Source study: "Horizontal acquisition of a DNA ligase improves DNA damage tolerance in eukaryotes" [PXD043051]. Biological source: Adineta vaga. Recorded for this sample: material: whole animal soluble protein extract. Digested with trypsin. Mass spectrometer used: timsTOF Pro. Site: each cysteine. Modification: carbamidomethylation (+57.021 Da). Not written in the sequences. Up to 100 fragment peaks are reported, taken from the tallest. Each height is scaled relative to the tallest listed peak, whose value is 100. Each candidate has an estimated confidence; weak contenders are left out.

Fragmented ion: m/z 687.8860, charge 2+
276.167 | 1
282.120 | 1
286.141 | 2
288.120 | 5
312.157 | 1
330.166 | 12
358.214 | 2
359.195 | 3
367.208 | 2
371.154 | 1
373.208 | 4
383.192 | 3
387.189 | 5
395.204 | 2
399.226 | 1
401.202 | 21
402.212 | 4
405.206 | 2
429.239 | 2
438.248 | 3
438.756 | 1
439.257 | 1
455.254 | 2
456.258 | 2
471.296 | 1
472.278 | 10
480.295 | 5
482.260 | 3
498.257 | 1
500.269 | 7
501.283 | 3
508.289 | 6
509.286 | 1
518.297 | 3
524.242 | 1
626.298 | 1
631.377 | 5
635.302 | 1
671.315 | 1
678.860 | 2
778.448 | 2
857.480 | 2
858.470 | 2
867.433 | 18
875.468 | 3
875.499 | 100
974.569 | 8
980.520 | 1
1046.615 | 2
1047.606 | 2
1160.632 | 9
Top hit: LTDAVPFLLETR - 99%
Elemental formula: C63H103N15O19
Monoisotopic mass: 1373.7555 Da
From protein: DJ-1/PfpI domain-containing protein (EDS130_LOCUS39455, A0A815Q5F4)
Position in protein: 170-181
Neutral mass: 1373.757 Da
Order taken from the database: L1-T2, T11-R12
Peak annotations: y2 = 276.167 | internal DAV = 286.141 | internal TDA = 288.120 | b3-H2O = 312.157 | b3 = 330.166 | internal PFL = 358.214 | a4 = 373.208 | b4-H2O = 383.192 | internal TDAV = 387.189 | b4 = 401.202 | y3 = 405.206 | y7++ = 438.248 | internal PFLL = 471.296 | a5 = 472.278 | b5-H2O = 482.260 | b5 = 500.269 | y4 = 518.297 | y5 = 631.377 | y6 = 778.448 | b8 = 857.480 | y7-NH3 = 858.470 | y7 = 875.499 | y8 = 974.569 | y10 = 1160.632